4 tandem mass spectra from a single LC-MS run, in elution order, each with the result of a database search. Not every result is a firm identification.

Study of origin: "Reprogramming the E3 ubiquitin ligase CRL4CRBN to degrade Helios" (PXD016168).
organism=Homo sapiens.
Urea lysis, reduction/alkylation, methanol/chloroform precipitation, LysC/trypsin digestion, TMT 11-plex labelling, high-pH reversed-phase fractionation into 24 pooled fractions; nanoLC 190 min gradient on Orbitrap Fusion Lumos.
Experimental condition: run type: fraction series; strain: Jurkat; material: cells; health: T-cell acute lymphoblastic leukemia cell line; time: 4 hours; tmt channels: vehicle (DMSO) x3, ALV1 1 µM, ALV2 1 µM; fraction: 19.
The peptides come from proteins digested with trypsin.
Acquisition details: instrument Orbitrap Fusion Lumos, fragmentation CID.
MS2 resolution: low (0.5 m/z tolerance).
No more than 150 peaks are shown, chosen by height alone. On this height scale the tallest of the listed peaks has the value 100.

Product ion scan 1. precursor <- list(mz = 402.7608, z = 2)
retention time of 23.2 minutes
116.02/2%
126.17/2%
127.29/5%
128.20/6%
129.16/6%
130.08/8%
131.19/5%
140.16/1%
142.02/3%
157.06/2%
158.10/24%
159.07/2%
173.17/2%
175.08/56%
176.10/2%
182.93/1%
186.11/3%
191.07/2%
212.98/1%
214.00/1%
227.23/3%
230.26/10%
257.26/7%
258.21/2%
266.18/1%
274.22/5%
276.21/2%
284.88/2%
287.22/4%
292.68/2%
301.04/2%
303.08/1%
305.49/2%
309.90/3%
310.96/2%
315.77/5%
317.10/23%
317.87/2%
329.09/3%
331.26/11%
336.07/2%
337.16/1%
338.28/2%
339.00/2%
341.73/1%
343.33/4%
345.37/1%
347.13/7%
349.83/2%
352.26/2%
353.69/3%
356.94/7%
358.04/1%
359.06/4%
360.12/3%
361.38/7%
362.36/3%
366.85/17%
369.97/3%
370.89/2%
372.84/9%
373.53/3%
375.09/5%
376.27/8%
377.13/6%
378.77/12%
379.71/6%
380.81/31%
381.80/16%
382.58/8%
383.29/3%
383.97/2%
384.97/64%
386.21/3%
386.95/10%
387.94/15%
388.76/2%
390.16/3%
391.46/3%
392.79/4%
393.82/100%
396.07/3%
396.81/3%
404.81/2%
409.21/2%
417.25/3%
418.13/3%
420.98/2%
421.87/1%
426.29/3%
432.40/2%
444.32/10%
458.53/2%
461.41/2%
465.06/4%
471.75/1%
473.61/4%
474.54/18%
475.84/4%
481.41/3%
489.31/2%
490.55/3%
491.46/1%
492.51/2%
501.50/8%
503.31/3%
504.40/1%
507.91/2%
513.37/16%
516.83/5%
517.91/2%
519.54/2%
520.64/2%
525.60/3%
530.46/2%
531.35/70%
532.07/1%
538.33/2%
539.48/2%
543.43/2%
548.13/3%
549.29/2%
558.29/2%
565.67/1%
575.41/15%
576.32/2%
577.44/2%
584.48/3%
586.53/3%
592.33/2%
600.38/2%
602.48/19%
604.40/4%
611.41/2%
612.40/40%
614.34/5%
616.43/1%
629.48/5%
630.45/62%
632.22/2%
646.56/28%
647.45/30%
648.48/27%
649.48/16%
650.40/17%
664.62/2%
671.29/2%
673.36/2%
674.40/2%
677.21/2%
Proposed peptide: no peptide assigned

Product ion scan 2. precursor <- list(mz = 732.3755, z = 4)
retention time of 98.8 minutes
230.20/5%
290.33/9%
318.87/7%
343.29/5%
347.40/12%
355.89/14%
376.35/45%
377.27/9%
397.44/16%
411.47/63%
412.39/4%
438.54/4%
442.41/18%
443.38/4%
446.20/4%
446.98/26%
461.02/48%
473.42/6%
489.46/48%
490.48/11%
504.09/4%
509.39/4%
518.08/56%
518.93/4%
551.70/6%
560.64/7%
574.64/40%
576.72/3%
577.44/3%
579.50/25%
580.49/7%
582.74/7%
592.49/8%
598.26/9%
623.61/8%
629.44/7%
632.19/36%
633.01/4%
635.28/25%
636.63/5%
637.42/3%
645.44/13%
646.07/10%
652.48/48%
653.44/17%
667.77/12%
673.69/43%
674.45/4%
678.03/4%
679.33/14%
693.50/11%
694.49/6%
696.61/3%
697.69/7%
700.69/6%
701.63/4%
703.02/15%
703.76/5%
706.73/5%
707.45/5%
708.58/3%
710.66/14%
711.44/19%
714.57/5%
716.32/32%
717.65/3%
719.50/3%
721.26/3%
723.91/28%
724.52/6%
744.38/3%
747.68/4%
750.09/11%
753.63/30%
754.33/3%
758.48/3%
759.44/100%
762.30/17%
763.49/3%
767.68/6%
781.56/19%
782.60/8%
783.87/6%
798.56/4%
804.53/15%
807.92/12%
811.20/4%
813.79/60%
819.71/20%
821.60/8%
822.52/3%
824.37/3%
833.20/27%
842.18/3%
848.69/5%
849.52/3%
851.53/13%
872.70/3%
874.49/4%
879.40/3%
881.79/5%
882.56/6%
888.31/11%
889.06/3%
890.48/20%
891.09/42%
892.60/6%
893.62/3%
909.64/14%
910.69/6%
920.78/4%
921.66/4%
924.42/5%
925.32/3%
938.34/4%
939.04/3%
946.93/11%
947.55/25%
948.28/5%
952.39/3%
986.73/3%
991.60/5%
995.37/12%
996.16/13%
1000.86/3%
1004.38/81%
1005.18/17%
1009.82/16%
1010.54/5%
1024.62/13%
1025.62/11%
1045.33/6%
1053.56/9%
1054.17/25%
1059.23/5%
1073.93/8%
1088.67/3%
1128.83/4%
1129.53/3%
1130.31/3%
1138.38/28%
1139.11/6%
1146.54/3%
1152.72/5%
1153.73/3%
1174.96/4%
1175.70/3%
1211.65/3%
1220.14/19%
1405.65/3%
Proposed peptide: unidentified

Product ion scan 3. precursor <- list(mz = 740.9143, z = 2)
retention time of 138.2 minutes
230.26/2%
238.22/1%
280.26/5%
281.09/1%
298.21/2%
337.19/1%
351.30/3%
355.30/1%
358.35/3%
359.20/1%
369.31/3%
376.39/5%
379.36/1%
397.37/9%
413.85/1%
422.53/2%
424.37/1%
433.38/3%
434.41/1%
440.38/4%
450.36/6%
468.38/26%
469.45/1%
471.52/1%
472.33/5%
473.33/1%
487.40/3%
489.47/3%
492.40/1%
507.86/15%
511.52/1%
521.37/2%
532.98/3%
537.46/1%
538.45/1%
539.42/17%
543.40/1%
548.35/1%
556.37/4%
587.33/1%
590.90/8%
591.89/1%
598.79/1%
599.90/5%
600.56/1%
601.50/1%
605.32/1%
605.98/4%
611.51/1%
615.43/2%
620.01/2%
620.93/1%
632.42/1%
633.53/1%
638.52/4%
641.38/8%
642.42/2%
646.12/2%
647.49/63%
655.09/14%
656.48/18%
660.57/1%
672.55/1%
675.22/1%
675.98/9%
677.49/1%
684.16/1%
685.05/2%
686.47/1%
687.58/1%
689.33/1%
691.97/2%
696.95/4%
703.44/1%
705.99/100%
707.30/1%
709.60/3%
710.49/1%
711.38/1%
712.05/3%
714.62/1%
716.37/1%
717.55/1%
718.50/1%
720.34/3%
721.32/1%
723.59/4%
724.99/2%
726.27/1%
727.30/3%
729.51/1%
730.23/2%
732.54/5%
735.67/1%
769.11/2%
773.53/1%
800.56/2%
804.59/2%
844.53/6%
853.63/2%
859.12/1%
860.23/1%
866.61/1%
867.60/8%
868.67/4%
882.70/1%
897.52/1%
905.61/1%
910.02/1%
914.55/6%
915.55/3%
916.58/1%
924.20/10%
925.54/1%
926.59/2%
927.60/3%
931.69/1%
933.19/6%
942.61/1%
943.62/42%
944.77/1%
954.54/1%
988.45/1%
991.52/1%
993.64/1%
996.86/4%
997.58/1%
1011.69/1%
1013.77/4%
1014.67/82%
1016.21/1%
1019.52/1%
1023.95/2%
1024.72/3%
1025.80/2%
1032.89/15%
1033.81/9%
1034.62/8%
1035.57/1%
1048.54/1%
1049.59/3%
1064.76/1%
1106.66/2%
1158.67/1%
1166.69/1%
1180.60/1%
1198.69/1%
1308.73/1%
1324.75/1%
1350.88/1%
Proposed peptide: unassigned

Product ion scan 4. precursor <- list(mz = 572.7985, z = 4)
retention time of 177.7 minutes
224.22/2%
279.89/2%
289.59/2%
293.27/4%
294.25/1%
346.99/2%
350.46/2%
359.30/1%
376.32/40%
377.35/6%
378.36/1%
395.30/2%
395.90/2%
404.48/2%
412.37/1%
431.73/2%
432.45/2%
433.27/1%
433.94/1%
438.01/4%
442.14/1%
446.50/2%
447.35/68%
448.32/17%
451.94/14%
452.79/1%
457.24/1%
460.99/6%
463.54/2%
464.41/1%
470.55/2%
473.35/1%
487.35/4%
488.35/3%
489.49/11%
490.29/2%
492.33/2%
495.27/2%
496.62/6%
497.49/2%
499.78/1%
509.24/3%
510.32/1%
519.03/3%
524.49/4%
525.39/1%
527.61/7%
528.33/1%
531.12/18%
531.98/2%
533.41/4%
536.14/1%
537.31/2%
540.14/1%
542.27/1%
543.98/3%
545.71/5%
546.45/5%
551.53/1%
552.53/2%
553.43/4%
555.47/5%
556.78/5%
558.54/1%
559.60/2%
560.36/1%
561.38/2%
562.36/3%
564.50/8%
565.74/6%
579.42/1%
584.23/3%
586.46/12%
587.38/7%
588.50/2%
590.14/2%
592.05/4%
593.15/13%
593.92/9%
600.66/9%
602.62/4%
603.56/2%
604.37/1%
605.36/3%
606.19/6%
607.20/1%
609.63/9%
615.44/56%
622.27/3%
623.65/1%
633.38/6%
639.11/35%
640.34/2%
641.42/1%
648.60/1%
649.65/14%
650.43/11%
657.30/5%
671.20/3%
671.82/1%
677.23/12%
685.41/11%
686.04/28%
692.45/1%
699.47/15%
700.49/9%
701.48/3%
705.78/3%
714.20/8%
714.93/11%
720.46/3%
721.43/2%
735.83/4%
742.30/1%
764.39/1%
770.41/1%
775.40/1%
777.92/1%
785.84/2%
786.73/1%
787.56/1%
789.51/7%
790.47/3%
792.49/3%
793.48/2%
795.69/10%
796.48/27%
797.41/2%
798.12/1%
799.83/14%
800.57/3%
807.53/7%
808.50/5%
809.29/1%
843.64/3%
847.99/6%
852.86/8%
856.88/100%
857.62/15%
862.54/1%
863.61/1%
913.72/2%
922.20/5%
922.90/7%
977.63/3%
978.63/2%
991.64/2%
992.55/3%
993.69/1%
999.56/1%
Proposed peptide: [TMT6plex]-QEVIYELMQTEFHHVR
Reliability: toss-up, 55%
Other possibilities: none in contention
Peaks accounted for: 487.35 -> b2, 586.46 -> b3, 593.15 -> y9++, 649.65 -> y10++, 677.23 -> y5-H2O, 699.47 -> b4, 700.49 -> b4 iso1, 714.20 -> y11++, 795.69 -> y12++